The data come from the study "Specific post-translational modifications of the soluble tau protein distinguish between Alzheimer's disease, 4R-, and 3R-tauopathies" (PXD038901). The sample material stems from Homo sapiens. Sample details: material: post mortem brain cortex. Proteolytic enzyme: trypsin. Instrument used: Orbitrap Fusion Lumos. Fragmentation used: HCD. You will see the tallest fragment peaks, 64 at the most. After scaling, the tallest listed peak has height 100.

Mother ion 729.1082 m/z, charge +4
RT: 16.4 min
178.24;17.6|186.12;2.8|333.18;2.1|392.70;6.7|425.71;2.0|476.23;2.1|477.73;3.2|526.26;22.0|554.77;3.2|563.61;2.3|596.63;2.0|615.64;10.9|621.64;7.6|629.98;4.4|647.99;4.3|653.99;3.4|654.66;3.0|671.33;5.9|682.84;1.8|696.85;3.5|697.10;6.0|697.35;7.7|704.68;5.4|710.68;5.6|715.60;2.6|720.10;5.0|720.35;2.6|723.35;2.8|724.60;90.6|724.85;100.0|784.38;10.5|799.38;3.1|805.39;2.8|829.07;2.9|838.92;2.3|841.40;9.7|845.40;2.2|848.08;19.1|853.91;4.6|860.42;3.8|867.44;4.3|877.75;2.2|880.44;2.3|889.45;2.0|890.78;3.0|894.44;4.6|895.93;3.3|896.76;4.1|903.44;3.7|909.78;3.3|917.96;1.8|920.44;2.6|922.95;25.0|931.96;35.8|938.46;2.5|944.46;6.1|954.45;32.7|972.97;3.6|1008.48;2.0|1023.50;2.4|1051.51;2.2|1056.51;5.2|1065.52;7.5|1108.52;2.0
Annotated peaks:
y3	333.18
y7	671.33
y8	784.38
y8++	392.70
y9	841.40
y10	954.45
y10++	477.73
y11	1051.51
y12	1108.52
y12++	554.77
y18++	860.42
y19++	895.93
y20++	944.46
y20+++	629.98
y21++	972.97
y22++	1023.50
y26+++	829.07
y27+++	848.08
y28+++	890.78
y29+++	909.78
y30++++	696.85
b6	526.26
b18++	853.91
b19++	903.44
b20++	931.96
b20+++	621.64
b21+++	653.99
b23++	1065.52
b23+++	710.68
b9-H2O++	425.71
b10-H2O++	476.23
b11-H2O	1008.48
b18-NH3++	845.40
b19-H2O++	894.44
b20-H2O++	922.95
b23-H2O++	1056.51
p-H2O++++	724.60
p-NH3++++	724.85
internal GK	186.12
y30++++ isotope	697.10
y30++++ 2nd isotope	697.35
Proposed peptides:
1) EGGKGPRGETGPAGRP(+15.99)GEVGPP(+15.99)GP(+15.99)P(+15.99)GPAGEK | more likely than not
Neutral mass: 2912.404 Da